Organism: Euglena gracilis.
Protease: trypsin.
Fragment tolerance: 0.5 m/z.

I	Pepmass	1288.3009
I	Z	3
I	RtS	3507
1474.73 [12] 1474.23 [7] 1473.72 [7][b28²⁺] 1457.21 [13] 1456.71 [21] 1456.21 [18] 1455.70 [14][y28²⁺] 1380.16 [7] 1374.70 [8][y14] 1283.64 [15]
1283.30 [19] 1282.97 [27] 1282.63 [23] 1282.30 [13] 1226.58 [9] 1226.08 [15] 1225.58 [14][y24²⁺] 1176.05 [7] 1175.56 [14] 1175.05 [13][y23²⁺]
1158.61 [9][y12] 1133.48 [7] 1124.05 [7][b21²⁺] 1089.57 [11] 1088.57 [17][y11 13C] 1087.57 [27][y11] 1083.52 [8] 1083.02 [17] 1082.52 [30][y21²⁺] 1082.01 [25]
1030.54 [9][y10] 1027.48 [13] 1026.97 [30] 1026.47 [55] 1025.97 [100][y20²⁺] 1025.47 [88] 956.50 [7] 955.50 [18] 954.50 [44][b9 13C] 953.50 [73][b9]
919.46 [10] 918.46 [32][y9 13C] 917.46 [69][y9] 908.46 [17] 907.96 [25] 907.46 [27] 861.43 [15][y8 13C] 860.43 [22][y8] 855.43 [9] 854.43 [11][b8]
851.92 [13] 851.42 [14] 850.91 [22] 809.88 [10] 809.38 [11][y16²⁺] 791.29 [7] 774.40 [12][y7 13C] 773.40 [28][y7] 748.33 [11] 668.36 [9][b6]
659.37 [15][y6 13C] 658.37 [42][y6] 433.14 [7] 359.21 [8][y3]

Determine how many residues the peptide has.
37 residues.

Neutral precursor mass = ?
Multiplying (m/z − 1.00728) by 3 gives a neutral mass of 3861.881 Da.

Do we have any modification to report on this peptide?
No modifications to list.

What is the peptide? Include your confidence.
{"WLGPLTGEVPSYLTGELPGDYGWDTAGLGSDPTTLAR": "high"}

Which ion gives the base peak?
The peak at m/z 1025.97 is y20²⁺: the last 20 residues (PGDYGWDTAGLGSDPTTLAR), charge 2+.

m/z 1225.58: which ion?
It is y24²⁺ at m/z 1225.58: the last 24 residues (TGELPGDYGWDTAGLGSDPTTLAR), charge 2+.

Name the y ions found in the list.
y3, y6, y7, y8, y9, y10, y11, y12, y14, y16, y20, y21, y23, y24 and y28.